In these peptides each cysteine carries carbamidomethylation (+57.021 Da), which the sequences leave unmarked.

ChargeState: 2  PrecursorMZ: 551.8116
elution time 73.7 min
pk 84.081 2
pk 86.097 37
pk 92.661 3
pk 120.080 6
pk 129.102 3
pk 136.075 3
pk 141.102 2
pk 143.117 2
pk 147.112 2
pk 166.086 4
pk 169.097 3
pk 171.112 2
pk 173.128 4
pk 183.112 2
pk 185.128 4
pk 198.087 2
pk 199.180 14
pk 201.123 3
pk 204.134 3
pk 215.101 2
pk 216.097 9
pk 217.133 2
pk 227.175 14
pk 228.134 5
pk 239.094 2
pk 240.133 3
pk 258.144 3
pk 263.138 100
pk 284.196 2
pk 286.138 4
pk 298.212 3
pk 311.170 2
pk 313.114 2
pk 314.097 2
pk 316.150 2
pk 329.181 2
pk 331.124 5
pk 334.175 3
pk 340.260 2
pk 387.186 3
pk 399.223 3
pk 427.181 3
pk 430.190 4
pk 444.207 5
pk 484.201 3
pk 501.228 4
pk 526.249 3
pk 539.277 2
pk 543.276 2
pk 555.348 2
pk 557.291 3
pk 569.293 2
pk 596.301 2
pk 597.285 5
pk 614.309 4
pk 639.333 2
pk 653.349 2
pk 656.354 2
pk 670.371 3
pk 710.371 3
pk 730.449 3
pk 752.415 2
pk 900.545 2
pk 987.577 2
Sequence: ILLNTDVAPF
Est. probability: 99%
PTMs: none | Chemical formula: C52H83N11O15 | Bonds covered: 7 of 9 | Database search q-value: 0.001 | Species: Homo sapiens | Neutral mass: 1101.609 Da
Marked peaks:
pk 84.081 2 <?>
pk 86.097 37 <imm L/I>
pk 92.661 3 <?>
pk 120.080 6 <imm F>
pk 129.102 3 <?>
pk 136.075 3 <?>
pk 141.102 2 <internal AP-CO>
pk 143.117 2 <internal VA-CO>
pk 147.112 2 <?>
pk 166.086 4 <y(1)>
pk 169.097 3 <internal AP>
pk 171.112 2 <internal VA>
pk 173.128 4 <?>
pk 183.112 2 <?>
pk 185.128 4 <?>
pk 198.087 2 <internal NT-H2O>
pk 199.180 14 <a(2)>
pk 201.123 3 <?>
pk 204.134 3 <?>
pk 215.101 2 <internal DV>
pk 216.097 9 <internal NT>
pk 217.133 2 <?>
pk 227.175 14 <b(2)>
pk 228.134 5 <internal LN>
pk 239.094 2 <?>
pk 240.133 3 <?>
pk 258.144 3 <?>
pk 263.138 100 <y(2)>
pk 284.196 2 <?>
pk 286.138 4 <internal DVA>
pk 298.212 3 <?>
pk 311.170 2 <internal LNT-H2O>
pk 313.114 2 <internal NTD-H2O>
pk 314.097 2 <?>
pk 316.150 2 <internal TDV>
pk 329.181 2 <internal LNT>
pk 331.124 5 <internal NTD>
pk 334.175 3 <y(3)>
pk 340.260 2 <b(3)>
pk 387.186 3 <internal TDVA>
pk 399.223 3 <?>
pk 427.181 3 <?>
pk 430.190 4 <internal NTDV>
pk 444.207 5 <internal LNTD>
pk 484.201 3 <?>
pk 501.228 4 <?>
pk 526.249 3 <?>
pk 539.277 2 <?>
pk 543.276 2 <?>
pk 555.348 2 <b(5)>
pk 557.291 3 <?>
pk 569.293 2 <?>
pk 596.301 2 <?>
pk 597.285 5 <?>
pk 614.309 4 <?>
pk 639.333 2 <?>
pk 653.349 2 <b(6)-NH3>
pk 656.354 2 <?>
pk 670.371 3 <b(6)>
pk 710.371 3 <?>
pk 730.449 3 <?>
pk 752.415 2 <b(7)-NH3>
pk 900.545 2 <?>
pk 987.577 2 <?>

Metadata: Organism(s): Homo sapiens. Sample details: material: saliva. Peptides were produced with trypsin as the protease. MS instrument: Q Exactive | fragmentation: HCD.